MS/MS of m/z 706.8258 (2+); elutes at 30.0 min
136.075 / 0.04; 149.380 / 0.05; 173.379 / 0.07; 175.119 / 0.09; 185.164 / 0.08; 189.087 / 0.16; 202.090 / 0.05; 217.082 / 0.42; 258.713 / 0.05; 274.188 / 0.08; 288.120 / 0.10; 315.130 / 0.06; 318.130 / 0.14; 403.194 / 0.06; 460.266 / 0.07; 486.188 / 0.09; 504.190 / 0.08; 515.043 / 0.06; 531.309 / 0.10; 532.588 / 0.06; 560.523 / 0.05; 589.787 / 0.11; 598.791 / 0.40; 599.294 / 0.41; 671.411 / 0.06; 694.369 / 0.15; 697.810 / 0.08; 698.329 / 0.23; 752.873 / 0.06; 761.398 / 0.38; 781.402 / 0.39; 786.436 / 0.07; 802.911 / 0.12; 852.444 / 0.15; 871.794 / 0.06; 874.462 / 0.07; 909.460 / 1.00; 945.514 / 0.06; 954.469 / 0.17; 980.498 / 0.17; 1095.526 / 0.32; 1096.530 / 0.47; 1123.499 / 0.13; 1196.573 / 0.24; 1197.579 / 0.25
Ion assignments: {"175.119": "y1 +R", "274.188": "y2 +V", "460.266": "y3 +W", "531.309": "y4 +A", "694.369": "y5 +Y", "781.402": "y6 +S", "852.444": "y7 +A", "909.460": "y8 +G", "980.498": "y9 +A", "1095.526": "y10 +N(deam)", "1196.573": "y11 +T", "598.791": "y11 2+", "217.082": "b2 +SE", "318.130": "b3 +T", "504.190": "b5 +N(deam)A", "589.787": "y11-H2O 2+", "486.188": "b5-H2O", "189.087": "a2", "288.120": "internal TN(deam)A", "315.130": "internal N(deam)AGA", "136.075": "imm(Y)", "599.294": "y11 2+ isotope", "1197.579": "y11 isotope"}
Match: SETN(deam)AGASYAWVR 99%
Share of listed intensity explained: 67%; Backbone bonds with an ion: 11 of 12; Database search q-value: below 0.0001; Source protein: Putrescine importer PuuP (puuP4, A0A0D8FRC7); Position in protein: 84-96; Organism: Ferrimicrobium acidiphilum; Order taken from the database: S1-E2

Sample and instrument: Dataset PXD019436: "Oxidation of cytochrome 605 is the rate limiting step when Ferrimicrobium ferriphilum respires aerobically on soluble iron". The sample was obtained from Ferrimicrobium acidiphilum DSM 19497. Protein digestion was performed with trypsin. Mass spectrometer: Orbitrap Fusion. Fragmentation method: HCD.